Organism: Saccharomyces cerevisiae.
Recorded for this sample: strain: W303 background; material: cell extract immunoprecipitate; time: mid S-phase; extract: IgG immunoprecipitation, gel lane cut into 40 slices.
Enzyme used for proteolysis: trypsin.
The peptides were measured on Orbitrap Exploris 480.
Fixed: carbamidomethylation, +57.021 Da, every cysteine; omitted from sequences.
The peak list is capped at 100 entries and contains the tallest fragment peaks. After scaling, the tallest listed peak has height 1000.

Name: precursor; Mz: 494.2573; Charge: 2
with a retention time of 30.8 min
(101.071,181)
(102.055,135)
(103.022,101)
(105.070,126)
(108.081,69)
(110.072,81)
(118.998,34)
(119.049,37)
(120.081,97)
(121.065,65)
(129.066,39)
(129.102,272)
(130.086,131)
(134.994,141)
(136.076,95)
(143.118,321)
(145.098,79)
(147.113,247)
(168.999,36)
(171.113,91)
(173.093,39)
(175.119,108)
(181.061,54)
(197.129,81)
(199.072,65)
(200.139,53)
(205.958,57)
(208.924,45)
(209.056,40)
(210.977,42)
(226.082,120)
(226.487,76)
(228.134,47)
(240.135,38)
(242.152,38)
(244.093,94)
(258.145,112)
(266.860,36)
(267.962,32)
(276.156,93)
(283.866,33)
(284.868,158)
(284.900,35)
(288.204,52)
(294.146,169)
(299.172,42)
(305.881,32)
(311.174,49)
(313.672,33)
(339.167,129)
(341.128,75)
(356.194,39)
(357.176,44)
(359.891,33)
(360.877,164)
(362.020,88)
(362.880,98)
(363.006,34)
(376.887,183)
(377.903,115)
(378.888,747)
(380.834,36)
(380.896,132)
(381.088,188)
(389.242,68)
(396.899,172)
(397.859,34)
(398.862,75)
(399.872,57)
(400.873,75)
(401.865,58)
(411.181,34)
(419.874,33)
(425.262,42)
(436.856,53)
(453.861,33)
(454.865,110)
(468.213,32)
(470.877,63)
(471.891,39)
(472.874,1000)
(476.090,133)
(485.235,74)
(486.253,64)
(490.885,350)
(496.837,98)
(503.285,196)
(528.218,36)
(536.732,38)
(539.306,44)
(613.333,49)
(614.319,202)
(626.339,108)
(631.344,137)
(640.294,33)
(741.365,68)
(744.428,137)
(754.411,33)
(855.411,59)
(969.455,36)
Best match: ENLQNLEK (secure, 99%)
PTMs: none | Elemental formula: C41H70N12O16 | Error: -3.3 ppm | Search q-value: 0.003 | From protein: Protein DIA2 (DIA2, Q08496) | Species: Saccharomyces cerevisiae | Stretches of unproven order: E1-N2
Fragment assignments:
y1 +K: 147.11
y2 +E: 276.16
y3 +L: 389.24
y4 +N: 503.29
y5 +Q: 631.34
y6 +L: 744.43
b2 +EN: 244.09
b3 +L: 357.18
b4 +Q: 485.24
y1-H2O: 129.10
y1-NH3: 130.09
y2-H2O: 258.15
y4-NH3: 486.25
y5-H2O: 613.33
y5-NH3: 614.32
b2-H2O: 226.08
b3-H2O: 339.17
b4-NH3: 468.21
a1: 102.06
internal-NLQ: 356.19
immonium Q: 101.07